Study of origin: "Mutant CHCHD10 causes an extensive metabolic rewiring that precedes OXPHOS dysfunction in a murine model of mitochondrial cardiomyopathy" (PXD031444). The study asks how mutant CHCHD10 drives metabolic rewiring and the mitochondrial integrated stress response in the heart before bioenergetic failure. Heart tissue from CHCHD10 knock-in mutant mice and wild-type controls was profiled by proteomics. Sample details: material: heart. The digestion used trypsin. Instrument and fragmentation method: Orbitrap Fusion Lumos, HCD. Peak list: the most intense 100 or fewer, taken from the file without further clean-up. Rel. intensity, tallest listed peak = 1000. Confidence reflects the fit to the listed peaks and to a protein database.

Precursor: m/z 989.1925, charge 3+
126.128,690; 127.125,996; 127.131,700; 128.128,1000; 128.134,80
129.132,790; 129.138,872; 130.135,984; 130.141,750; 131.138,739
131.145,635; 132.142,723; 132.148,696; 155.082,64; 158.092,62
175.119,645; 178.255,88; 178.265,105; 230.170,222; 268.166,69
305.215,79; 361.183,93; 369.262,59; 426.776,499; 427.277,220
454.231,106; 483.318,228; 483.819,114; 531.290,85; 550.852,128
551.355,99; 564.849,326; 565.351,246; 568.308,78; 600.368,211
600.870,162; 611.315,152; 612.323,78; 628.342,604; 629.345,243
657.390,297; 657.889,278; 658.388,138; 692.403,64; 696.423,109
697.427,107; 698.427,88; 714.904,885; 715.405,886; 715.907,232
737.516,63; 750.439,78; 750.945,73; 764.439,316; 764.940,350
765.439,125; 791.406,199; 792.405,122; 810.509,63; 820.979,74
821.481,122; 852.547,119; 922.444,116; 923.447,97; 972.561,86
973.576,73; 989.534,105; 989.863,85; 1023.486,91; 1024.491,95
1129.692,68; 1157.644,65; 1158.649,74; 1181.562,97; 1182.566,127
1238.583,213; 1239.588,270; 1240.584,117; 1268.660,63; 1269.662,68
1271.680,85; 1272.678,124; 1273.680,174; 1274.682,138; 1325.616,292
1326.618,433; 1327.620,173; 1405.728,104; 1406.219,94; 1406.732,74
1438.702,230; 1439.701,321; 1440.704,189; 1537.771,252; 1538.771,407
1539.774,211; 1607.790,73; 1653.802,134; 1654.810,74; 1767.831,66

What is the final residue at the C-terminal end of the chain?
R = arginine.

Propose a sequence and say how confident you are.
[+304.2071]-K[+304.2071]DLYANN[+0.9840]VLSGGTTMYPGIADR
Confidence: very high

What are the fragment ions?
175.119 y1+ +R; 361.183 y3+ +AD; 531.290 y5+ +GI; 628.342 y6+ +P; 791.406 y7+ +Y; 922.444 y8+ +M; 1023.486 y9+ +T; 1181.562 y11+ +GT; 1238.583 y12+ +G; 1325.616 y13+ +S; 1438.702 y14+ +L; 1537.771 y15+ +V; 737.516 b1+ +[+304.2071]-K[+304.2071]; 369.262 b1++; 852.547 b2+ +D; 426.776 b2++; 483.318 b3++ +L; 564.849 b4++ +Y; 600.368 b5++ +A; 657.390 b6++ +N; 714.904 b7++ +N[+0.9840]; 764.439 b8++ +V; 820.979 b9++ +L; 158.092 y1-NH3+; 611.315 y6-NH3+; 155.082 int PG; 268.166 int PGI; 454.231 int PGIAD; 305.215 whole tag; 126.128 tag reporter; 127.125 tag reporter; 127.131 tag reporter; 128.128 tag reporter; 128.134 tag reporter; 129.132 tag reporter; 129.138 tag reporter; 130.135 tag reporter; 130.141 tag reporter; 131.138 tag reporter; 131.145 tag reporter; 132.142 tag reporter; 132.148 tag reporter; 427.277 b2++ iso1; 483.819 b3++ iso1; 565.351 b4++ iso1; 600.870 b5++ iso1; 612.323 y6-NH3+ iso1; 629.345 y6+ iso1; 657.889 b6++ iso1; 658.388 b6++ iso2; 715.405 b7++ iso1; 715.907 b7++ iso2; 764.940 b8++ iso1; 765.439 b8++ iso2; 792.405 y7+ iso1; 821.481 b9++ iso1; 923.447 y8+ iso1; 1024.491 y9+ iso1; 1182.566 y11+ iso1; 1239.588 y12+ iso1; 1240.584 y12+ iso2; 1326.618 y13+ iso1; 1327.620 y13+ iso2; 1439.701 y14+ iso1; 1440.704 y14+ iso2; 1538.771 y15+ iso1; 1539.774 y15+ iso2

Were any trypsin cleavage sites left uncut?
1; cleavage was missed after K1.